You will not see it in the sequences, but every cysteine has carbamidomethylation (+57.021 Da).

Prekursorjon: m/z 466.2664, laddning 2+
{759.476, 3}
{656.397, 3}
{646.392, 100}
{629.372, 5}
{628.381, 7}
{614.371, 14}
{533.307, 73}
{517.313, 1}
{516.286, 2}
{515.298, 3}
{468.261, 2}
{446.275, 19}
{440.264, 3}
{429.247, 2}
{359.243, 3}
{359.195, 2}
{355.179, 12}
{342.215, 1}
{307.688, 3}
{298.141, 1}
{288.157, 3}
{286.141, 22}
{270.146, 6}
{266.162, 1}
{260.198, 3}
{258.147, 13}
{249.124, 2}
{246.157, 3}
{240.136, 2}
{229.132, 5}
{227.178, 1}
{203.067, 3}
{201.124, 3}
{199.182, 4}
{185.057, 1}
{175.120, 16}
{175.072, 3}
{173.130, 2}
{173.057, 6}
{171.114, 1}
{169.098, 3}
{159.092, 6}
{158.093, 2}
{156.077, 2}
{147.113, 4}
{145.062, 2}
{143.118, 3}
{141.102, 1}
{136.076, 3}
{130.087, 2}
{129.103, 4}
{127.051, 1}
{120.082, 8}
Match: DGILSSLAR - 0.99
PTMs: none
Chemical formula: C39H70N12O14
Theoretical neutral mass: 930.5134 Da
Explained intensity: 77%
Bonds covered: 7 of 8
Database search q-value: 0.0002
Residues whose order the peaks leave open: D1-G2
Explained peaks:
- 143.118: int(GI-CO)
- 145.062: a2
- 158.093: y1-NH3
- 171.114: int(GI)
- 173.057: b2
- 173.130: int(LS-CO)
- 175.072: int(SS)
- 175.120: y1
- 199.182: int(IL-CO)
- 201.124: int(LS)
- 227.178: int(IL)
- 229.132: y2-NH3
- 246.157: y2
- 258.147: a3
- 270.146: int(LSS-H2O)
- 286.141: b3
- 288.157: int(LSS)
- 342.215: y3-NH3
- 359.195: int(SSLA)
- 359.243: y3
- 429.247: y4-NH3
- 446.275: y4
- 515.298: y5-H2O
- 516.286: y5-NH3
- 533.307: y5
- 628.381: y6-H2O
- 646.392: y6
- 759.476: y7

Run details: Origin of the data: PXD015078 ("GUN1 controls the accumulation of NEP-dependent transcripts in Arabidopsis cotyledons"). Sample: Arabidopsis thaliana. Sample conditions: strain: Col-0; genotype: wild type; material: seedlings (cotyledons); treatment: lincomycin; time: 6 days after sowing; extract: soluble protein fraction. Proteolysis: trypsin. The experiment used Q Exactive as its mass spectrometer.